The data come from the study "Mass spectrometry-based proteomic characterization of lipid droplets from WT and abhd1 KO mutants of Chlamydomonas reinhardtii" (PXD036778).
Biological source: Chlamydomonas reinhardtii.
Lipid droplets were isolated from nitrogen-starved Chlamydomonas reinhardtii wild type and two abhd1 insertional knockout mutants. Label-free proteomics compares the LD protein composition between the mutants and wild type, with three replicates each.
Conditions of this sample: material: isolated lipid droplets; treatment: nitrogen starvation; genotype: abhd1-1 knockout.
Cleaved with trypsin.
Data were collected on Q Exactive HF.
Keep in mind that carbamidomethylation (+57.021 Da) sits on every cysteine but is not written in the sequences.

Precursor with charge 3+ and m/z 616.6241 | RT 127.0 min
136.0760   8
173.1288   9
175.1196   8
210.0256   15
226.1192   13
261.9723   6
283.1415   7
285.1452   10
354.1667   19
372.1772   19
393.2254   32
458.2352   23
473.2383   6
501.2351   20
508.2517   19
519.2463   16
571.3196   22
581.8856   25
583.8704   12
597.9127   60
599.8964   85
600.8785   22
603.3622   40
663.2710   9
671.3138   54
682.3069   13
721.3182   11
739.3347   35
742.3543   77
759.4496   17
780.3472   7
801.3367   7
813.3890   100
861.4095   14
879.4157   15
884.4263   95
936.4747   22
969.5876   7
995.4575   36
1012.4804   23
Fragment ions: y1 +R at 175.1196; y3 +AF at 393.2254; y4 +D at 508.2517; y5 +Y at 671.3138; y6 +A at 742.3543; y7 +A at 813.3890; y8 +A at 884.4263; y9 +Q at 1012.4804; b2 +[Acetyl]-LE at 285.1452; b3 +S at 372.1772; b4 +F at 519.2463; b5 +Y at 682.3069; b6 +G at 739.3347; y9-NH3 at 995.4575; b3-H2O at 354.1667; b4-H2O at 501.2351; b6-H2O at 721.3182; internal PQ at 226.1192; internal GPQ at 283.1415; immonium Y at 136.0760
Sequences that fit:
1) [Acetyl]-LESFYGPQAAAYDAFR: fairly high
Modified residues: acetylation on the N-terminus; Molecular formula: C86H118N20O26; Monoisotopic mass: 1846.8526 Da; Error: -1.2 ppm; Matched intensity: 59%; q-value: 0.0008; Neutral mass: 1846.850 Da; Order taken from the database: L1-E2, A14-F15